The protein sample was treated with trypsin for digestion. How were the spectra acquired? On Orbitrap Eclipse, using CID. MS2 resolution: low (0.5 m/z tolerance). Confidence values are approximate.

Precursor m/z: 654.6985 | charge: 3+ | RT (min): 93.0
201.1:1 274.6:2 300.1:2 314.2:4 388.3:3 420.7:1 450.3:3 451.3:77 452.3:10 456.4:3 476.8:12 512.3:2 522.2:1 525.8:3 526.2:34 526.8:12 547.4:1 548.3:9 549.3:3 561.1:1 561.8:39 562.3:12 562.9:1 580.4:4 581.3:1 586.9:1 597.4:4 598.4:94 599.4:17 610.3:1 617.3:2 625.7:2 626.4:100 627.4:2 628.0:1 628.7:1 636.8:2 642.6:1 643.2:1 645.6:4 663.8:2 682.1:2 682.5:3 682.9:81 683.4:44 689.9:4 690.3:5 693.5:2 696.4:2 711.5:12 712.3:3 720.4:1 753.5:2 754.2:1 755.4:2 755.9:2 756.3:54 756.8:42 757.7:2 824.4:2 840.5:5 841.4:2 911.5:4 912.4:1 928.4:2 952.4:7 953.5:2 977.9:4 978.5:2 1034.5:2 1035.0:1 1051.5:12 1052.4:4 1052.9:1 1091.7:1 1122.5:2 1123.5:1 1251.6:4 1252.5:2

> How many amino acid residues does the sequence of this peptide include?
Number of residues: 11.

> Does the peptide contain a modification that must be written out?
Yes, the peptide has a TMTpro tag on the N-terminus and a TMTpro tag on K11.

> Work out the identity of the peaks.
y1 451.3; y1 isotope 452.3; y5^2+ 456.4; b5^2+ 476.8; b6^2+ 526.2; b7^2+ 561.8; y2-18 580.4; y2 598.4; y2 isotope 599.4; b8^2+ 626.4; y9-18^2+ 682.5; b9^2+ 682.9; y3 711.5; y3 isotope 712.3; b10^2+ 756.3; y4 840.5; y4 isotope 841.4; y5 911.5; y5 isotope 912.4; b5 952.4; b5 isotope 953.5; b6 1051.5; b6 isotope 1052.4; b7 1122.5; b7 isotope 1123.5; b8 1251.6; b8 isotope 1252.5

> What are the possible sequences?
[+304.2071]-EFDQQVAELFK[+304.2071] (prob. 0.99)

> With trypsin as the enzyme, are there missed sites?
Zero.

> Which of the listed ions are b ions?
b5, b6, b7, b8, b9 and b10.

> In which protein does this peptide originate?
Transcriptional regulator, TetR family (KY5_4118, A0A291QCA0), residues 126 to 136.

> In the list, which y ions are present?
y1, y2, y3, y4 and y5.